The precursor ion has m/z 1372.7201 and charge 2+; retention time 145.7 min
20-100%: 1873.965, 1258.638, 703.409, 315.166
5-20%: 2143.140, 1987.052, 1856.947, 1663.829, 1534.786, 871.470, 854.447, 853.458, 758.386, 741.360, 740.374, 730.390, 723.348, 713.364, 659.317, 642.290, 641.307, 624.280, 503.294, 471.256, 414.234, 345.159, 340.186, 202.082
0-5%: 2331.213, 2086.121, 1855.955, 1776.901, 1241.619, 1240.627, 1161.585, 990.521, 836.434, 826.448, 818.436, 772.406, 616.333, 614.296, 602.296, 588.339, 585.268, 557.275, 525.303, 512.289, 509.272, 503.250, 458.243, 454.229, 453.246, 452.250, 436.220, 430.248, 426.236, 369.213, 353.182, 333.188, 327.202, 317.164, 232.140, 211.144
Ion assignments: 232.140 y2 +GR | 333.188 y3 +T | 503.294 y5 +GL | 703.409 y7 +SL | 818.436 y8 +D | 990.521 y10 +TA | 1161.585 y12 +GN | 1258.638 y13 +P | 1534.786 y15 +YL | 1663.829 y16 +E | 1776.901 y17 +L | 1873.965 y18 +P | 1987.052 y19 +I | 2086.121 y20 +V | 2143.140 y21 +G | 2331.213 y23 +GM | 202.082 b2 +SN | 315.166 b3 +L | 414.234 b4 +V | 471.256 b5 +G | 602.296 b6 +M | 659.317 b7 +G | 758.386 b8 +V | 871.470 b9 +I | 1855.955 b18 | 1240.627 y13-H2O | 1241.619 y13-NH3 | 1856.947 y18-NH3 | 453.246 b5-H2O | 454.229 b5-NH3 | 585.268 b6-NH3 | 641.307 b7-H2O | 642.290 b7-NH3 | 740.374 b8-H2O | 741.360 b8-NH3 | 853.458 b9-H2O | 854.447 b9-NH3 | 730.390 a8 | 211.144 IP internal | 327.202 NLV internal | 340.186 PLE internal | 345.159 VGMG internal | 503.250 PLEY internal | 616.333 PLEYL internal
Best candidate: SNLVGMGVIPLEYLPGNTADSLGLTGR [0.99]
Theoretical neutral mass: 2743.4215 Da
Intensity explained: 87%
Bond coverage: 20 of 26

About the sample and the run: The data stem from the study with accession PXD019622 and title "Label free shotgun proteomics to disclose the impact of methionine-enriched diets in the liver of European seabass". Organism of origin: Dicentrarchus labrax. Experimental condition: material: liver; time: 85 days of feeding. The protease used was trypsin. Source instrument: Q Exactive.